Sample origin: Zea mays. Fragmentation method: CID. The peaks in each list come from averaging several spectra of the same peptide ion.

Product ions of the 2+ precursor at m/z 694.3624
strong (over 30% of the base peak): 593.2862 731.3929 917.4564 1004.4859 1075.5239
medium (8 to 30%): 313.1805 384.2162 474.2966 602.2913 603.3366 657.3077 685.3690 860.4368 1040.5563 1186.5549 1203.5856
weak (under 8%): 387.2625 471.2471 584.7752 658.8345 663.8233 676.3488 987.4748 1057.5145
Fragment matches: 387.2625 (y3), 474.2966 (y4), 603.3366 (y5), 731.3929 (y6), 860.4368 (y7), 917.4564 (y8), 1004.4859 (y9), 1075.5239 (y10), 1203.5856 (y11), 602.2913 (y11++), 658.8345 (y12++), 313.1805 (b3), 384.2162 (b4), 471.2471 (b5), 657.3077 (b7), 987.4748 (y9-NH3), 1057.5145 (y10-H2O), 1186.5549 (y11-NH3), 593.2862 (y11-H2O++)
Proposed peptides:
  ALQASGEQESLVR (high, 99%)
PTMs: none
Explained intensity: 90%
Order not fixed by the main ion series: L11-R13